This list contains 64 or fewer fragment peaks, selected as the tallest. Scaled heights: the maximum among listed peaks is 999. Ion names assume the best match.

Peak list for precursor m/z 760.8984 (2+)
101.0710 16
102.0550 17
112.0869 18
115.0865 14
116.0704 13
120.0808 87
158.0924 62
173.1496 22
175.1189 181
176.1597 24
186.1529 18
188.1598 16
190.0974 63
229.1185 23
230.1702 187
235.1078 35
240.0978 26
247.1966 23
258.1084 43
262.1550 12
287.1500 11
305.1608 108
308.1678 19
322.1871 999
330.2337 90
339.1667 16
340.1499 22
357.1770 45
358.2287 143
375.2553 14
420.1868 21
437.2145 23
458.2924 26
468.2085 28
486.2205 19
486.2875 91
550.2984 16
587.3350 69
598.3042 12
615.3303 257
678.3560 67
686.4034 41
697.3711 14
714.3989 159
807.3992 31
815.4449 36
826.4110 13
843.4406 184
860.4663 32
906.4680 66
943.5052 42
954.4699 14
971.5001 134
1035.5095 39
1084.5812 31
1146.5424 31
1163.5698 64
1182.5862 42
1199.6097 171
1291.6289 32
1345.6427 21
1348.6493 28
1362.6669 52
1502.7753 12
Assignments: {"y2": 322.1871, "b3": 615.3303, "tag ion": 230.1702, "b5": 843.4406, "y1": 175.1189, "b8": 1199.6097, "b4": 714.3989, "b1": 358.2287, "b6": 971.5001, "y2-17": 305.1608, "b2": 486.2875, "a1": 330.2337, "immonium F": 120.0808, "a3": 587.3350, "y5": 678.3560, "y7": 906.4680, "y9": 1163.5698, "y1-17": 158.0924, "int QEV": 357.1770, "int QE": 258.1084, "a6": 943.5052, "b8-17": 1182.5862, "a4": 686.4034, "y8": 1035.5095, "a5": 815.4449, "y9-17": 1146.5424, "y6": 807.3992, "b7": 1084.5812, "int QE-18": 240.0978, "a2": 458.2924, "int EV": 229.1185, "y3": 437.2145, "y3-17": 420.1868, "int QEVE": 486.2205, "immonium R-17": 112.0869, "immonium E": 102.0550, "immonium Q": 101.0710, "y4": 550.2984, "int QEV-18": 339.1667, "b6-17": 954.4699, "b4-17": 697.3711, "b5-17": 826.4110, "b3-17": 598.3042}
Sequence: (+229.16)-QQEVEQLDFR, probability 99%
Modifications: a TMT 6/10/11-plex tag on the N-terminus
Error: -0.7 ppm
Source protein: Myosin light chain kinase, smooth muscle (MYLK, Q15746)
Position in protein: 889-898

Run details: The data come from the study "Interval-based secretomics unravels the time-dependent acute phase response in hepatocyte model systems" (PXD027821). The origin of the sample is Homo sapiens. Sample conditions: material: secretome (cell culture supernatant). Cleavage enzyme: trypsin. Measurements were performed with Q Exactive as the instrument.